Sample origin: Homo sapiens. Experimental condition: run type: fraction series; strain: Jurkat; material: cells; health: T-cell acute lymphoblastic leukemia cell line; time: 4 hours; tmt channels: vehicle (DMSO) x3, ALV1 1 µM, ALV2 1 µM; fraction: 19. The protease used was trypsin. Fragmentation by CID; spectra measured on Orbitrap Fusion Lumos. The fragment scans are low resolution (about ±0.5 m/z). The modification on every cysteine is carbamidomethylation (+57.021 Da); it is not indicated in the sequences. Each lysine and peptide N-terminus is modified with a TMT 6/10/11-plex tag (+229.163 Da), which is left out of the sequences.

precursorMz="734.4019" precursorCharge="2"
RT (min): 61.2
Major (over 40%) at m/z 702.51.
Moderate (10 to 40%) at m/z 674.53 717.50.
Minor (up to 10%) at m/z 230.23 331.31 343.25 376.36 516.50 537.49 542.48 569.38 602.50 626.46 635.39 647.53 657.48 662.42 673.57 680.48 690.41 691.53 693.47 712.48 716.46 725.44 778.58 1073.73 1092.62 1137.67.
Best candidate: TPM(ox)DMGTIK
Reliability: 80%
Competing matches: TPMDM(ox)GTIK - 10%
Positional isomers that this scan does not fully resolve.
Neutral mass: 1466.789 Da
Peak assignments under the best match:
* 376.36 = y_1
* 778.58 = y_5
* 1137.67 = y_8
* 569.38 = y_8^2
* 331.31 = b_1
* 690.41 = b_4
* 1092.62 = b_8
* 725.44 = precursor-H2O^2